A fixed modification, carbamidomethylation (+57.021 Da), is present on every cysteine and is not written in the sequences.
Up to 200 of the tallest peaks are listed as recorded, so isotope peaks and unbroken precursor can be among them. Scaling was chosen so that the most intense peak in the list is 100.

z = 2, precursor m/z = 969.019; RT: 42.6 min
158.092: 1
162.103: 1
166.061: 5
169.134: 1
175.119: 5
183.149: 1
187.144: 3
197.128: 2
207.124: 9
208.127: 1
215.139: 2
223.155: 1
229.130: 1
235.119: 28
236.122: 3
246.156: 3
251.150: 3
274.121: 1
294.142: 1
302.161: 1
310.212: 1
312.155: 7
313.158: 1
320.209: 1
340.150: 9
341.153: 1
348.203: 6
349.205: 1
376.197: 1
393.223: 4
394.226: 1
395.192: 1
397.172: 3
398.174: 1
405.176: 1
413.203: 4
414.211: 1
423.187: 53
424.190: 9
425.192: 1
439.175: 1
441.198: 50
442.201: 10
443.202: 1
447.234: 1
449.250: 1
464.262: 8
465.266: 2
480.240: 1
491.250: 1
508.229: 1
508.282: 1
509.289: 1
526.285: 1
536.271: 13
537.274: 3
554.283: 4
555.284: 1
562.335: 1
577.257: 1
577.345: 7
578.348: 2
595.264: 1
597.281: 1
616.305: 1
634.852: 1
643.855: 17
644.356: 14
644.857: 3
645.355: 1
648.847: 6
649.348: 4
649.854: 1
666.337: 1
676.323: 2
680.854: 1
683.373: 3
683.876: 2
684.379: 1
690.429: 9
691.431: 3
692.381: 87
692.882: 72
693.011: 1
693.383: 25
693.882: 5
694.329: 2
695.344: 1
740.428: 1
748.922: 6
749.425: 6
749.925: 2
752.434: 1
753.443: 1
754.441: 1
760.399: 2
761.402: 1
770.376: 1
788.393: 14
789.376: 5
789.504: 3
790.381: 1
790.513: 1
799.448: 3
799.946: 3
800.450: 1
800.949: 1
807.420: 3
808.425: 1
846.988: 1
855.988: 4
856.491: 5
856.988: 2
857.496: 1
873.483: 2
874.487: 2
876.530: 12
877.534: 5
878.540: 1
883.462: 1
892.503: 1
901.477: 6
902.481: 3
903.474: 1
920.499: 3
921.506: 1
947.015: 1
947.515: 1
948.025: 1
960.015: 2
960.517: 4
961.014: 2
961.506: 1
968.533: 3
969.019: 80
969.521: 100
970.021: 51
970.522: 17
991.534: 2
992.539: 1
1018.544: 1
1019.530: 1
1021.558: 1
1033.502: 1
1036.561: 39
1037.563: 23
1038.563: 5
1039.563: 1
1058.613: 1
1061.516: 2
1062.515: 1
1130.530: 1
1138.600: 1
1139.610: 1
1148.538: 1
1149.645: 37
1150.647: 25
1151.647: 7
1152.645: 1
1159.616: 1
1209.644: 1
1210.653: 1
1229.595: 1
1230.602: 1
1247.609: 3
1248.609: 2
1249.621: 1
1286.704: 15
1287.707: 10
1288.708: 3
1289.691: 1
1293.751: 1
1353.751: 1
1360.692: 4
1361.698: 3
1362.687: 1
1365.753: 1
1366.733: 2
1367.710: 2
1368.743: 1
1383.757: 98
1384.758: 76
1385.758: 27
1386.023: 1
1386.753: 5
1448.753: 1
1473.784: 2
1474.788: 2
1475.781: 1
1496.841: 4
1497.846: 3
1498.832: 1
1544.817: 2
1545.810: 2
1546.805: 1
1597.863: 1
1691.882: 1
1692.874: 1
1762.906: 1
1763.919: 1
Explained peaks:
175.12: y(1)
246.16: y(2)
393.22: y(3)
464.26: y(4)
577.35: y(5)
690.43: y(6)
789.50: y(7)
876.53: y(8)
1036.56: y(9)
1149.65: y(10)
1286.70: y(11)
643.86: y(11)^2+
1383.76: y(12)
692.38: y(12)^2+
1496.84: y(13)
748.92: y(13)^2+
799.45: y(14)^2+
855.99: y(15)^2+
340.15: b(3)
441.20: b(4)
554.28: b(5)
788.39: b(7)
901.48: b(8)
1061.52: b(9)
1148.54: b(10)
1247.61: b(11)
1360.69: b(12)
680.85: b(12)^2+
1473.78: b(13)
1544.82: b(14)
1691.88: b(15)
1762.91: b(16)
158.09: y(1)-NH3
229.13: y(2)-NH3
376.20: y(3)-NH3
447.23: y(4)-NH3
1018.54: y(9)-H2O
1019.53: y(9)-NH3
634.85: y(11)-H2O^2+
1365.75: y(12)-H2O
1366.73: y(12)-NH3
683.37: y(12)-H2O^2+
846.99: y(15)-H2O^2+
423.19: b(4)-H2O
536.27: b(5)-H2O
770.38: b(7)-H2O
883.46: b(8)-H2O
1130.53: b(10)-H2O
1229.60: b(11)-H2O
312.16: a(3)
413.20: a(4)
526.29: a(5)
760.40: a(7)
873.48: a(8)
960.02: precursor-H2O^2+
969.02: precursor^2+
187.14: internal IT-CO
197.13: internal IT-H2O
207.12: internal PH-CO
215.14: internal IT
223.16: internal HL-CO
235.12: internal PH
251.15: internal HL
274.12: internal LC
348.20: internal LPH
449.25: internal TLPH
595.26: internal PHLCS
694.33: internal PHLCSV
208.13: internal PH-CO iso1
236.12: internal PH iso1
313.16: a(3) iso1
341.15: b(3) iso1
349.21: internal LPH iso1
394.23: y(3) iso1
414.21: a(4) iso1
424.19: b(4)-H2O iso1
425.19: b(4)-H2O iso2
442.20: b(4) iso1
443.20: b(4) iso2
465.27: y(4) iso1
537.27: b(5)-H2O iso1
555.28: b(5) iso1
578.35: y(5) iso1
644.36: y(11)^2+ iso1
644.86: y(11)^2+ iso2
645.36: y(11)^2+ iso3
683.88: y(12)-H2O^2+ iso1
684.38: y(12)-H2O^2+ iso2
691.43: y(6) iso1
692.88: y(12)^2+ iso1
693.38: y(12)^2+ iso2
693.88: y(12)^2+ iso3
749.43: y(13)^2+ iso1
749.93: y(13)^2+ iso2
761.40: a(7) iso1
790.51: y(7) iso1
799.95: y(14)^2+ iso1
800.45: y(14)^2+ iso2
800.95: y(14)^2+ iso3
856.49: y(15)^2+ iso1
856.99: y(15)^2+ iso2
857.50: y(15)^2+ iso3
874.49: a(8) iso1
877.53: y(8) iso1
878.54: y(8) iso2
902.48: b(8) iso1
960.52: precursor-H2O^2+ iso1
961.01: precursor-H2O^2+ iso2
969.52: precursor^2+ iso1
970.02: precursor^2+ iso2
970.52: precursor^2+ iso3
1037.56: y(9) iso1
1038.56: y(9) iso2
1039.56: y(9) iso3
1062.52: b(9) iso1
1150.65: y(10) iso1
1151.65: y(10) iso2
1152.65: y(10) iso3
1230.60: b(11)-H2O iso1
1248.61: b(11) iso1
1249.62: b(11) iso2
1287.71: y(11) iso1
1288.71: y(11) iso2
1361.70: b(12) iso1
1384.76: y(12) iso1
1385.76: y(12) iso2
1386.75: y(12) iso3
1474.79: b(13) iso1
1475.78: b(13) iso2
1497.85: y(13) iso1
1545.81: b(14) iso1
1546.81: b(14) iso2
1692.87: b(15) iso1
1763.92: b(16) iso1
Assignment: (pyro)-QDITLPHLCSVLLAFAR
Posterior probability: 0.99
Lower-ranked matches: none close
Backbone bonds with an ion: 15 of 16 | Species: Homo sapiens

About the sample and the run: Sample from Homo sapiens. Sample conditions: run type: fraction series; strain: Hep3B; material: cells; health: hepatocellular carcinoma; method: Q Exactive, data-dependent LC-MS/MS; fraction: fraction 21. Dissociation method: HCD.